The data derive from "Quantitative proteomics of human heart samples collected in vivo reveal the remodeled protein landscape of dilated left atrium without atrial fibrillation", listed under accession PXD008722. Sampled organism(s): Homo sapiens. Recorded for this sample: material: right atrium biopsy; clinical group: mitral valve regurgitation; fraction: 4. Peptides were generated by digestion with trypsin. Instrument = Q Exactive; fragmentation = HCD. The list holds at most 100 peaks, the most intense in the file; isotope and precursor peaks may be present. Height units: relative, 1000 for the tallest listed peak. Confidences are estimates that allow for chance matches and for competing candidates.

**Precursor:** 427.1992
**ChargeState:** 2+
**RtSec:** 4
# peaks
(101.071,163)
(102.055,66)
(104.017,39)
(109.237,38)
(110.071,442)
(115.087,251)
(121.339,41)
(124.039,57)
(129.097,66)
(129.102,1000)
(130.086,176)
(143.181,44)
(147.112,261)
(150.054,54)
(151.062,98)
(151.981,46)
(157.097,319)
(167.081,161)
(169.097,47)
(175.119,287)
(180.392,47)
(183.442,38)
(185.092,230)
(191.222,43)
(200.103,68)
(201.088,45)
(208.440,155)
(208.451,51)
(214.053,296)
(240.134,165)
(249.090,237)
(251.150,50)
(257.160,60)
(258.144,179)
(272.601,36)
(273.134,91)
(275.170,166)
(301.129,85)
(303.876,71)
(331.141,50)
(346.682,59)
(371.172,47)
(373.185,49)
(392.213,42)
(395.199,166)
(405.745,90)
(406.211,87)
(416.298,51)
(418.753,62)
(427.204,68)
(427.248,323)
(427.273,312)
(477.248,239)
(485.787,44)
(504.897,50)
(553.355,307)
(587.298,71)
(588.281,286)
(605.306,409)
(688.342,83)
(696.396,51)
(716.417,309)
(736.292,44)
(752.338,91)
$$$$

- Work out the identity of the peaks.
  y1 = 147.112; y2 = 275.170; y3 = 406.211; y4 = 477.248; y5 = 605.306; y6 = 752.338; b2 = 249.090; y1-H2O = 129.102; y1-NH3 = 130.086; y2-H2O = 257.160; y2-NH3 = 258.144; y5-NH3 = 588.281; y6-CH4SO = 688.342; b2-CH4SO = 185.092; p-CH4SO^2+ = 395.199; internal-QAM = 331.141; immonium Q = 101.071

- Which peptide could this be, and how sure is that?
  TM(ox)QAMQK [high, 99%]

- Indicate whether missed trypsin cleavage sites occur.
  There are none.

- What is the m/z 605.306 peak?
  The peak at m/z 605.306 is assigned to y5, which represents the last 5 residues (QAMQK), charge 1+.

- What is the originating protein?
  Alpha-actinin-2 (ACTN2, P35609), residues 312 to 318.

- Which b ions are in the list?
  b2.